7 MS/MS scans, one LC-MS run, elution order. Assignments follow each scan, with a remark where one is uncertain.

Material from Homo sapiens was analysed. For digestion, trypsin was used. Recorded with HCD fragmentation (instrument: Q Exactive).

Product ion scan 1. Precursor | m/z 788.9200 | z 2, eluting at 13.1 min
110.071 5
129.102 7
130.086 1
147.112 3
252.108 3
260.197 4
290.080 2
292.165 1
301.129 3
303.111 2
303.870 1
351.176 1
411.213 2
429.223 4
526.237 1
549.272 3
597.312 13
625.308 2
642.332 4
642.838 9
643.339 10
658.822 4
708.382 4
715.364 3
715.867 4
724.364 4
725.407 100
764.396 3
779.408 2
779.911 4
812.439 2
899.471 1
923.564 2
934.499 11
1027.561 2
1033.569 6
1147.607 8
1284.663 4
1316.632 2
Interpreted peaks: 147.112 (y1); 260.197 (y2); 549.272 (y4); 764.396 (y6); 934.499 (y8); 1033.569 (y9); 1147.607 (y10); 1284.663 (y11); 642.838 (y11²⁺); 724.364 (y12²⁺); 292.165 (b2); 429.223 (b3); 642.332 (b5); 812.439 (b7); 899.471 (b8); 1027.561 (b9); 1316.632 (b11); 658.822 (b11²⁺); 715.364 (b12²⁺); 129.102 (y1-H2O); 130.086 (y1-NH3); 411.213 (b3-H2O); 526.237 (b4-NH3); 625.308 (b5-NH3); 779.408 (prec-H2O²⁺); 779.911 (prec-NH3²⁺); 351.176 (int. HNV); 110.071 (immonium H); 643.339 (y11²⁺ iso1); 715.867 (b12²⁺ iso1)
First choice: KYHNVGLSKC[Carbamidomethyl]EIK picked at isotope +1 [99%]
Elemental formula: C69H114N20O20S
Explained intensity: 47%
Neutral mass: 1575.825 Da (M+1 peak)

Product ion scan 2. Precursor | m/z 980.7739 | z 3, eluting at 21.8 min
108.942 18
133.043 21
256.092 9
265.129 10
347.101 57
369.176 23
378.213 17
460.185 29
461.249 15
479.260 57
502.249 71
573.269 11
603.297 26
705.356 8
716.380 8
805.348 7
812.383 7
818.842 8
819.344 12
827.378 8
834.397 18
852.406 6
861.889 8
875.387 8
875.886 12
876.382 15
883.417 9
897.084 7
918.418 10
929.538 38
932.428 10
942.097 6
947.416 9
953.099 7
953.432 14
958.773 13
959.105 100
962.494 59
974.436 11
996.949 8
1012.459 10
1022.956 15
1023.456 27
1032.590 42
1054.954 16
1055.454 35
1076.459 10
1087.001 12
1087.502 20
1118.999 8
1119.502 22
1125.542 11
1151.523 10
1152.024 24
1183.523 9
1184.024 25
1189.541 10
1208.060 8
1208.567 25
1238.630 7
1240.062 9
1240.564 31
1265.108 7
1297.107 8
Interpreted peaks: 876.382 (y6); 947.416 (y7); 1076.459 (y8); 1189.541 (y9); 1054.954 (y17²⁺); 1118.999 (y18²⁺); 1183.523 (y19²⁺); 1240.062 (y20²⁺); 347.101 (b3); 460.185 (b4); 573.269 (b5); 818.842 (b14²⁺); 875.387 (b15²⁺); 812.383 (y6-CH4SO); 883.417 (y7-CH4SO); 1012.459 (y8-CH4SO); 1125.542 (y9-CH4SO); 1238.630 (y10-CH4SO); 1087.001 (y18-CH4SO²⁺); 1151.523 (y19-CH4SO²⁺); 1208.060 (y20-CH4SO²⁺); 1022.956 (b18-H2O²⁺); 1023.456 (b18-NH3²⁺); 958.773 (prec-CH4SO³⁺); 974.436 (prec-NH3³⁺); 133.043 (immonium C(cam)); 819.344 (b14²⁺ iso1); 875.886 (b15²⁺ iso1); 959.105 (prec-CH4SO³⁺ iso1); 1055.454 (y17²⁺ iso1); 1087.502 (y18-CH4SO²⁺ iso1); 1119.502 (y18²⁺ iso1); 1152.024 (y19-CH4SO²⁺ iso1); 1184.024 (y19²⁺ iso1); 1208.567 (y20-CH4SO²⁺ iso1); 1240.564 (y20²⁺ iso1)
First choice: DAC[Carbamidomethyl]IIEKGEEHC[Carbamidomethyl]GHLIEAHKEC[Carbamidomethyl]M[Oxidation]R picked at isotope +2 [90%]
Elemental formula: C119H192N38O41S4
Explained intensity: 56%
Neutral mass: 2939.300 Da (M+2 peak)

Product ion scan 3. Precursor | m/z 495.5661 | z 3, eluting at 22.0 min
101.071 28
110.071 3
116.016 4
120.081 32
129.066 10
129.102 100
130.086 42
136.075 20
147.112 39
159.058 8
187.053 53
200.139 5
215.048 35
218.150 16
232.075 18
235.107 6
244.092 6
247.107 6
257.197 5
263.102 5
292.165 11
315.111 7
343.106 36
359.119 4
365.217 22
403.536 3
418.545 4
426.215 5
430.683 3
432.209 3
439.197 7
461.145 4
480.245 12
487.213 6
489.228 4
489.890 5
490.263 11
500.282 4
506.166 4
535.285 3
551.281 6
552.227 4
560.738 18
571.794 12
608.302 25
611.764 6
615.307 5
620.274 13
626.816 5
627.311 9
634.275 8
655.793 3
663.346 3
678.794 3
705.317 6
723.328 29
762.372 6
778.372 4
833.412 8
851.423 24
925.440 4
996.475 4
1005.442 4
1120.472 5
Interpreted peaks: 147.112 (y1); 218.150 (y2); 365.217 (y3); 480.245 (y4); 551.281 (y5); 608.302 (y6); 723.328 (y7); 851.423 (y8); 426.215 (y8²⁺); 490.263 (y9²⁺); 571.794 (y10²⁺); 215.048 (b2); 343.106 (b3); 506.166 (b4); 439.197 (b7²⁺); 1005.442 (b9); 1120.472 (b10); 560.738 (b10²⁺); 129.102 (y1-H2O); 130.086 (y1-NH3); 200.139 (y2-H2O); 705.317 (y7-H2O); 833.412 (y8-H2O); 626.816 (y11-H2O²⁺); 627.311 (y11-NH3²⁺); 430.683 (b7-NH3²⁺); 552.227 (b10-NH3²⁺); 116.016 (a1); 187.053 (a2); 315.111 (a3); 489.890 (prec-NH3³⁺); 129.066 (int. GA); 235.107 (int. DF-CO); 244.092 (int. DGA); 257.197 (int. KK); 263.102 (int. DF); 292.165 (int. YK); 359.119 (int. DGAD); 535.285 (int. YKKD); 101.071 (immonium Q); 120.081 (immonium F); 136.075 (immonium Y)
First choice: C[Pyro-carbamidomethyl]AQYKKDGADFAK [75%]
Neutral mass: 1483.676 Da

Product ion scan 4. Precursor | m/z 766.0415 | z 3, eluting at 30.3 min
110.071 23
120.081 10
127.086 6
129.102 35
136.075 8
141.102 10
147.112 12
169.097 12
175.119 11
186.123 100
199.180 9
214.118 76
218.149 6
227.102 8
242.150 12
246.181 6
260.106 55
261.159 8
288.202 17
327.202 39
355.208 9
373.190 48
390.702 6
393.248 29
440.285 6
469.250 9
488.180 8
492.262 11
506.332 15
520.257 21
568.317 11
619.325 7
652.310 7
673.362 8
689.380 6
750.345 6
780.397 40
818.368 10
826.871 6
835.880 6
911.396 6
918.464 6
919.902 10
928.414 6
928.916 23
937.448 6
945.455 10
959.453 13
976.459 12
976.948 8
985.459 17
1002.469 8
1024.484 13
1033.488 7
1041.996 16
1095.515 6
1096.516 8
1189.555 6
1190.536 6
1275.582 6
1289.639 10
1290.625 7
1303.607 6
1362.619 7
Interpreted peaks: none made
First choice: not identified
Neutral mass: 2295.103 Da

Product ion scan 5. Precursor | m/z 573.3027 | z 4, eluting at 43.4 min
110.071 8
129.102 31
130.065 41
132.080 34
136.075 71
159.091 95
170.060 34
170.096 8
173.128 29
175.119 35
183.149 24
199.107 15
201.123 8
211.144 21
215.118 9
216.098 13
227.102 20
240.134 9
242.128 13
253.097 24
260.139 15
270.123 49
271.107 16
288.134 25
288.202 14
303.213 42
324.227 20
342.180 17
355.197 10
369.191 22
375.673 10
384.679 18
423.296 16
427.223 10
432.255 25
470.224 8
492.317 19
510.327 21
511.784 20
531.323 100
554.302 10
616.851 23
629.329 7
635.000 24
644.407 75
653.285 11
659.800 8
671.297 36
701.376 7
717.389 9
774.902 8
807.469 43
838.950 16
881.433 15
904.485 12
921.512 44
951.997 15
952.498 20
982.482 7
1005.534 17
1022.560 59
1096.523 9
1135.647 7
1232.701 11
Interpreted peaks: 175.119 (y1); 303.213 (y2); 432.255 (y3); 531.323 (y4); 644.407 (y5); 807.469 (y6); 921.512 (y7); 1022.560 (y8); 511.784 (y8²⁺); 1135.647 (y9); 1232.701 (y10); 616.851 (y10²⁺); 717.389 (y13²⁺); 774.902 (y14²⁺); 838.950 (y15²⁺); 951.997 (y17²⁺); 635.000 (y17³⁺); 288.134 (b2); 904.485 (y7-NH3); 1005.534 (y8-NH3); 270.123 (b2-H2O); 369.191 (b3-H2O); 260.139 (a2); 173.128 (int. TV-CO); 183.149 (int. PI-CO); 199.107 (int. PE-CO); 201.123 (int. TV); 211.144 (int. PI); 216.098 (int. TN); 227.102 (int. PE); 355.197 (int. PEK); 470.224 (int. PEKD); 136.075 (immonium Y); 159.091 (immonium W); 952.498 (y17²⁺ iso1)
First choice: WTVPEKDGGSPITNYIVEKR picked at isotope +1 [99%]
Elemental formula: C103H161N27O32
Explained intensity: 68%
Neutral mass: 2289.182 Da (M+1 peak)

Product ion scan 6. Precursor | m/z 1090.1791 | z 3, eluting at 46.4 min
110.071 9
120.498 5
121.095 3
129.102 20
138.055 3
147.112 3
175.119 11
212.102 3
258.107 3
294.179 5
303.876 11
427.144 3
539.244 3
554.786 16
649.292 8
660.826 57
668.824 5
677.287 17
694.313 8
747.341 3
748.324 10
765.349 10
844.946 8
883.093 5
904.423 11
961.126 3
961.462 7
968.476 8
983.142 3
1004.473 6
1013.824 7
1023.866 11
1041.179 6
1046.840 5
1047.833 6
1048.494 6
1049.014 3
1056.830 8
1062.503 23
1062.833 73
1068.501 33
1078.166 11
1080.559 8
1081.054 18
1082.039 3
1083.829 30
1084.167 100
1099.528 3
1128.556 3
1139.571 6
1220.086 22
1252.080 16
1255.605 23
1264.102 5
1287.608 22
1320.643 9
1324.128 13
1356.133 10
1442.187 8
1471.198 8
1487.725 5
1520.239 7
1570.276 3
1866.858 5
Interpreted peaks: 175.119 (y1); 554.786 (y8²⁺); 1320.643 (y10); 660.826 (y10²⁺); 1099.528 (y18²⁺); 1252.080 (y21²⁺); 1287.608 (y22²⁺); 1356.133 (y23²⁺); 961.126 (y25³⁺); 258.107 (b2); 694.313 (b6); 765.349 (b7); 1220.086 (y21-CH4SO²⁺); 1255.605 (y22-CH4SO²⁺); 1324.128 (y23-CH4SO²⁺); 427.144 (b4-NH3); 539.244 (b5-H2O); 677.287 (b6-NH3); 747.341 (b7-H2O); 748.324 (b7-NH3); 1068.501 (prec-CH4SO³⁺); 1083.829 (prec-H2O³⁺); 1084.167 (prec-NH3³⁺); 110.071 (immonium H); 961.462 (y25³⁺ iso1)
First choice: QEEGLHAGTM[Oxidation]LTTFTAQDPDRYMQQNIR picked at isotope +1 [90%]
Elemental formula: C137H215N41O48S2
Explained intensity: 56%
Neutral mass: 3267.515 Da (M+1 peak)

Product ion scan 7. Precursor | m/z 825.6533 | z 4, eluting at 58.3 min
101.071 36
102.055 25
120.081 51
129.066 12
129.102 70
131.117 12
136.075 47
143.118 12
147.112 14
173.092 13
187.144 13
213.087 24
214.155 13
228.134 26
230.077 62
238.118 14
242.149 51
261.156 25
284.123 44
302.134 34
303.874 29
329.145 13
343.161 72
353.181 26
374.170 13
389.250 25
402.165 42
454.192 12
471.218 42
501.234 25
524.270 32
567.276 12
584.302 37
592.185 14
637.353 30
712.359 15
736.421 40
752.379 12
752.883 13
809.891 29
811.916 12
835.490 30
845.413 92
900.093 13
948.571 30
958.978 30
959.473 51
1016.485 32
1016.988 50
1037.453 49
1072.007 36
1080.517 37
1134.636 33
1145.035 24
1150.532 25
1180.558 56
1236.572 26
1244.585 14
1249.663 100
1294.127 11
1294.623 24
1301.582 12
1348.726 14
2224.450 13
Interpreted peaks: 147.112 (y1); 261.156 (y2); 389.250 (y3); 752.379 (y12²⁺); 809.891 (y13²⁺); 845.413 (y14²⁺); 958.978 (y16²⁺); 1016.485 (y17²⁺); 1080.517 (y18²⁺); 1145.035 (y19²⁺); 1180.558 (y20²⁺); 1244.585 (y21²⁺); 1294.127 (y22²⁺); 230.077 (b2); 343.161 (b3); 471.218 (b4); 584.302 (b5); 712.359 (b6); 129.102 (y1-H2O); 1072.007 (y18-NH3²⁺); 454.192 (b4-NH3); 567.276 (b5-NH3); 329.145 (int. QAE); 101.071 (immonium Q); 102.055 (immonium E); 752.883 (y12²⁺ iso1); 959.473 (y16²⁺ iso1); 1016.988 (y17²⁺ iso1); 1294.623 (y22²⁺ iso1)
First choice: NDLQLQVQAEQDNLADAEERC[Carbamidomethyl]DQLIKNK picked at isotope +1 [99%]
Elemental formula: C135H224N42O52S
Explained intensity: 50%
Neutral mass: 3298.584 Da (M+1 peak)